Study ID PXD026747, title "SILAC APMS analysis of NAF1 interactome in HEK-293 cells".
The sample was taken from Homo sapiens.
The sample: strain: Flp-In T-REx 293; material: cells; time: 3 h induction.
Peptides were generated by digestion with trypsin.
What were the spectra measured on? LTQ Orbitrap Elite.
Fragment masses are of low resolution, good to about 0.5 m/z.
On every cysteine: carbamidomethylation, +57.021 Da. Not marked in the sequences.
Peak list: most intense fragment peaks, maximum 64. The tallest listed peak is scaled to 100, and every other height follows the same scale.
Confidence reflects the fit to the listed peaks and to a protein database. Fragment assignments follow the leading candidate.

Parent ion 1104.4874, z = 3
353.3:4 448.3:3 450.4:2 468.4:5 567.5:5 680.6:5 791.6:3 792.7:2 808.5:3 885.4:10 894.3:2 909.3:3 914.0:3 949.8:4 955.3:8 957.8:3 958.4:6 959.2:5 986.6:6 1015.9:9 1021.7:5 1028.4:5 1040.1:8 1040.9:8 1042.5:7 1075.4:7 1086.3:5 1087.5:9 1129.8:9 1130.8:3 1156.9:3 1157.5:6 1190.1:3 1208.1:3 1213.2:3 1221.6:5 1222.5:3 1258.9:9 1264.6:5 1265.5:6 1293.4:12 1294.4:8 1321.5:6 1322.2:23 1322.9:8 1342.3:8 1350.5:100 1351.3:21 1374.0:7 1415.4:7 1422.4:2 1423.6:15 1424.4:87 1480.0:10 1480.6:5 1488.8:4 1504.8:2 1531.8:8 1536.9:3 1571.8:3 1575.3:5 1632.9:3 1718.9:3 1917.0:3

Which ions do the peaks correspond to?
[(353.3, "y3 +TAR[Label:13C(6)]"), (468.4, "y4 +D"), (567.5, "y5 +V"), (680.6, "y6 +L"), (1129.8, "y10"), (1258.9, "y11 +E"), (1374.0, "y12 +D"), (1040.1, "y17^2"), (1221.6, "y20^2 +QYA"), (1293.4, "y22^2 +GS"), (1350.5, "y24^2 +GG"), (1423.6, "y25^2 +F"), (1480.6, "b26^2"), (450.4, "y4-H2O"), (791.6, "y7-NH3"), (448.3, "b4-H2O"), (1130.8, "y10 iso1")]

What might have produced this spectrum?
YSSQFGGGSQYAYFHEEDESSFQLVDTAR[Label:13C(6)]
Estimated confidence: 0.99